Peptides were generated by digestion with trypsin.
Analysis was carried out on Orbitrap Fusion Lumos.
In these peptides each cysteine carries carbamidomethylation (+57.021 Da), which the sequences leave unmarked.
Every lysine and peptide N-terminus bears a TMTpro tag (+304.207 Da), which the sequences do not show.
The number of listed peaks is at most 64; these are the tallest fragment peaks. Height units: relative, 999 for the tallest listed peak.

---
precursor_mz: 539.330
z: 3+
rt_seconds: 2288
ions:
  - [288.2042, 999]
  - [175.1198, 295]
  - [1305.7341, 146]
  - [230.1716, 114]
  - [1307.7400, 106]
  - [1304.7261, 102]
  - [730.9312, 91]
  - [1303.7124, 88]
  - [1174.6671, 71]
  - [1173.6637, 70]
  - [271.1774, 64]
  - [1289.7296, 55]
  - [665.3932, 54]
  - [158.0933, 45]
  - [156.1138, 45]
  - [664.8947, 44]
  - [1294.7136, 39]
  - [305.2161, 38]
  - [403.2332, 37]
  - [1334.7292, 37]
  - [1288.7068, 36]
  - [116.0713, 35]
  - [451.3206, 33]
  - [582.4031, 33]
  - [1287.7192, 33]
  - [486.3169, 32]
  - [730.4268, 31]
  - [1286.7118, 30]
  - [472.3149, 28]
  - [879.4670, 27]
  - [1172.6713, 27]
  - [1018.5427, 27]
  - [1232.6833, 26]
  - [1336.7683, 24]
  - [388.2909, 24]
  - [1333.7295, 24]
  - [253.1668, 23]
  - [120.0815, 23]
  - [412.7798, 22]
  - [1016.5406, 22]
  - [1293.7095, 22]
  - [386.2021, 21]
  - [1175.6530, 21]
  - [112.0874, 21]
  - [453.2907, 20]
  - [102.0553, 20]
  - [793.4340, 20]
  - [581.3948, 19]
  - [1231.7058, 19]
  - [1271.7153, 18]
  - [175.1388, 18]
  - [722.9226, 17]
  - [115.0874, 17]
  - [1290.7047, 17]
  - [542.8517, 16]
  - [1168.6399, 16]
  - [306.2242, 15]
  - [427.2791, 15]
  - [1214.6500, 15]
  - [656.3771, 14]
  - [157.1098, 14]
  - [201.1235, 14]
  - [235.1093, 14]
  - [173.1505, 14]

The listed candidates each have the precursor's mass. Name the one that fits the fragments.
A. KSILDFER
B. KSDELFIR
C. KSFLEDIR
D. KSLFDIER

C - KSFLEDIR.

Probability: 0.99
Fragment annotation:
immonium E: 102.0553
immonium R-17: 112.0874
immonium F: 120.0815
y1-18: 157.1098
y1-17: 158.0933
y1: 175.1198
SF internal: 235.1093
y2-17: 271.1774
y2: 288.2042
whole tag: 305.2161
y3-17: 386.2021
y3: 403.2332
b2^2: 412.7798
b3^2: 486.3169
b4^2: 542.8517
b6-17^2: 656.3771
b6^2: 664.8947
b6^2+i: 665.3932
y7: 879.4670